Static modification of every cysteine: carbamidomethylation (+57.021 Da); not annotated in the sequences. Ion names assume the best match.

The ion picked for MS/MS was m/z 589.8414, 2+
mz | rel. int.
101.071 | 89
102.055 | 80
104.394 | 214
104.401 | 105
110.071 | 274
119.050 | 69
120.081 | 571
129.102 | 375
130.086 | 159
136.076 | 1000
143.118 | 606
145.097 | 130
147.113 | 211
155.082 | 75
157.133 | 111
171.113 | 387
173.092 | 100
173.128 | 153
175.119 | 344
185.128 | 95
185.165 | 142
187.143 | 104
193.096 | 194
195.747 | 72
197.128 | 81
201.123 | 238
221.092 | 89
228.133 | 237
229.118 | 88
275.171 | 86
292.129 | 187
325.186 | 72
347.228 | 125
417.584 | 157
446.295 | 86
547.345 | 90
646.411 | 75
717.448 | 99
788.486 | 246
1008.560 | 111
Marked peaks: 129.102 -> y1-H2O | 130.086 -> y1-NH3 | 136.076 -> imm Y | 143.118 -> a2 | 147.113 -> y1 | 171.113 -> b2 | 173.128 -> internal-VT-CO | 193.096 -> internal-GY-CO | 201.123 -> internal-VT | 221.092 -> internal-GY | 228.133 -> b3 | 292.129 -> internal-AGY | 347.228 -> y3 | 446.295 -> y4 | 547.345 -> y5 | 646.411 -> y6 | 717.448 -> y7 | 788.486 -> y8 | 1008.560 -> y10
Top candidate: VAGYAAVTVSLK
How sure: firm, 99%
Molecular formula: C54H91N13O16
Intensity explained: 60%
Bond coverage: 9 of 11
Protein match: Nitrite/sulfite reductase, 4Fe-4S iron-sulfur cluster-binding domain protein (L490_0144, A0ABR4RL92)
Location: 331-342

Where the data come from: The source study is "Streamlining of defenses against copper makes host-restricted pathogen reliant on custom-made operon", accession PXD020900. In terms of species, the sample is from Bordetella bronchiseptica. Experimental condition: material: cells; medium: Stainer-Scholte medium. Cleavage enzyme: trypsin. Instrument: Q Exactive.